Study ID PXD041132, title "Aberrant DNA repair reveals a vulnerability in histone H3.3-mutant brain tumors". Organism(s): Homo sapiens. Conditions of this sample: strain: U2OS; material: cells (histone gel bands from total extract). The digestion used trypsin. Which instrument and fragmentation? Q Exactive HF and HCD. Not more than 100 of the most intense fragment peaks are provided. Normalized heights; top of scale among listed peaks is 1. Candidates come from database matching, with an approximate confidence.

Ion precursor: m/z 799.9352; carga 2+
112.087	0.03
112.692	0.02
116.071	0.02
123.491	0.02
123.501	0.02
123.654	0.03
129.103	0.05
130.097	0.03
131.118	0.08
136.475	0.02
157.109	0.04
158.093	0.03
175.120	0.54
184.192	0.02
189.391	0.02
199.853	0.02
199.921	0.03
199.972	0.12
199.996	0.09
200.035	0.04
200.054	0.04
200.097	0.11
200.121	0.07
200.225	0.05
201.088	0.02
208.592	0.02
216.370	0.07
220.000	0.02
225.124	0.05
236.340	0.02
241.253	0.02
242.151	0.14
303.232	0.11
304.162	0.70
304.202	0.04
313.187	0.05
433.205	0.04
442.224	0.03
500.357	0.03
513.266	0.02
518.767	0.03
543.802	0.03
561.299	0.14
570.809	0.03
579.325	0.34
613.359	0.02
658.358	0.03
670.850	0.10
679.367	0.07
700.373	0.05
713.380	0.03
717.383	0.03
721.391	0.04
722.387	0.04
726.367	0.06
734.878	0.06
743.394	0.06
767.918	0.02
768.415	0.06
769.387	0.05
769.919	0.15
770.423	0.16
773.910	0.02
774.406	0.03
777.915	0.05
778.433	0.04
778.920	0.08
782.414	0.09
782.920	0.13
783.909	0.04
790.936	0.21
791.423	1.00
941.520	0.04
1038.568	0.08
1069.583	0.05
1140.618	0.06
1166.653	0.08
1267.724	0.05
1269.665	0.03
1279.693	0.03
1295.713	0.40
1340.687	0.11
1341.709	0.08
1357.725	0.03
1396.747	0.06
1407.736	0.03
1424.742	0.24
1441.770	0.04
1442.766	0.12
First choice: LQAEAQQLRKEER
Conf.: 0.99
Lower-ranked matches: none in contention
Monoisotopic mass: 1597.8536 Da
Explained intensity: 64%
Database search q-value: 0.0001
Taxon: Homo sapiens
Order not fixed by the main ion series: L8-R9
Ions assigned:
791.423: precursor-17^2
304.162: y2
175.120: y1
1295.713: b11
579.325: y9^2
1424.742: b12
790.936: precursor-18^2
561.299: y4
242.151: b2
1340.687: y11-17
670.850: y11-17^2
1038.568: b9
1166.653: b10
679.367: y11^2
1140.618: y9-17
734.878: y12-17^2
743.394: y12^2
700.373: y5-17
313.187: b3
225.124: b2-17
1069.583: y8-17
769.387: b7
941.520: y7-17
157.109: y1-18
433.205: y3
1269.665: y10-17
543.802: y8^2
1357.725: y11
442.224: b4
112.087: R-17 immonium
1407.736: b12-17
570.809: y9-17^2
158.093: y1-17
513.266: b5
201.088: AE internal